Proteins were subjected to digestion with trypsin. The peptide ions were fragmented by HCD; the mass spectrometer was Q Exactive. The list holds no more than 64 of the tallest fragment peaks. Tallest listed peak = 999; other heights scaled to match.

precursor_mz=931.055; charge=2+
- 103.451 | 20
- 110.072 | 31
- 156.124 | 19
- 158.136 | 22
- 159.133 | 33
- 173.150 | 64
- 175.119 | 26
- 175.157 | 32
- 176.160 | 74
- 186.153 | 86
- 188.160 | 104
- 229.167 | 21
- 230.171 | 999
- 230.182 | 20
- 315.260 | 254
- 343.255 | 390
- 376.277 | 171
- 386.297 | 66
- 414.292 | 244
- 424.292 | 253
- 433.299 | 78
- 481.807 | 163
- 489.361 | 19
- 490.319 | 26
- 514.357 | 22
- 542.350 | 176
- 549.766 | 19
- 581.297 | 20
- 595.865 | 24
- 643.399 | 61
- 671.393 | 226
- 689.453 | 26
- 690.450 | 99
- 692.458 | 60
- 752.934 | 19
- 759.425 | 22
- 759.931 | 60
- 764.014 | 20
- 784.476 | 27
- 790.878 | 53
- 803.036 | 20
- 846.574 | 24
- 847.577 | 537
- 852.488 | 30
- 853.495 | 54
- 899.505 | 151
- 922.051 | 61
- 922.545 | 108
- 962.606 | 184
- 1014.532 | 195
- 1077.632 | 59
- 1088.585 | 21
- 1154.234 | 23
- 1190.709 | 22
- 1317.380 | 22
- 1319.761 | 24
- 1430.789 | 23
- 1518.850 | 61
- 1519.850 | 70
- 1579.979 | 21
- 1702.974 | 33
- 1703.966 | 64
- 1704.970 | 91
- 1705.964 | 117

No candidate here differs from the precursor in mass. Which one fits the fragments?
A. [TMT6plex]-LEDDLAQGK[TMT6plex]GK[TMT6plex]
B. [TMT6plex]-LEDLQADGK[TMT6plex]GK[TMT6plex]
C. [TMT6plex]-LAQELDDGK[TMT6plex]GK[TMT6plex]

Choose C, [TMT6plex]-LAQELDDGK[TMT6plex]GK[TMT6plex].

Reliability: 0.98
Labelled peaks:
m/z 230.171: tag ion
m/z 315.260: a1
m/z 343.255: b1
m/z 376.277: y1
m/z 386.297: a2
m/z 414.292: b2
m/z 433.299: y2
m/z 481.807: y5^2+
m/z 514.357: a3
m/z 542.350: b3
m/z 595.865: y7^2+
m/z 643.399: a4
m/z 671.393: b4
m/z 759.931: y10^2+
m/z 784.476: b5
m/z 847.577: y4
m/z 899.505: b6
m/z 922.051: precursor-H2O^2+
m/z 922.545: precursor-NH3^2+
m/z 962.606: y5
m/z 1014.532: b7
m/z 1077.632: y6
m/z 1190.709: y7
m/z 1319.761: y8
m/z 1430.789: y9-NH3
m/z 1518.850: y10
m/z 1519.850: y10 isotope